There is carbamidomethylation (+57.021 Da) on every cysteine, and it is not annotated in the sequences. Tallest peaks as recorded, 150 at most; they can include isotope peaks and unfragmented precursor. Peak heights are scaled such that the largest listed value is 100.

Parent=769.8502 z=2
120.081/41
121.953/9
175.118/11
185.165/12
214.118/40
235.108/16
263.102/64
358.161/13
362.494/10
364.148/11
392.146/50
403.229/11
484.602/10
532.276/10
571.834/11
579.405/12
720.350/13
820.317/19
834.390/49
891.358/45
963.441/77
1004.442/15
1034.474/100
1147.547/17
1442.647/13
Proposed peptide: FDELAENSTEEVR
Conf.: very high
Modifications: none
Formula: C64H99N17O27
Precursor mass error: -2.5 ppm
Share of listed intensity explained: 71%
Cleavages seen: 9 of 12
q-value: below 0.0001
Protein's organism: Bacillus subtilis
Neutral mass: 1537.686 Da
Peak assignments:
120.081  imm F
175.118  y1
235.108  a2
263.102  b2
358.161  int. DEL
364.148  a3
392.146  b3
403.229  y3
532.276  y4
720.350  y6
834.390  y7
963.441  y8
1034.474  y9
1147.547  y10

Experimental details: Species listed for the study: Escherichia coli and Bacillus subtilis subsp. subtilis 6051-HGW. Proteins were subjected to digestion with trypsin. Spectra were acquired by HCD fragmentation; the instrument was Q Exactive Plus.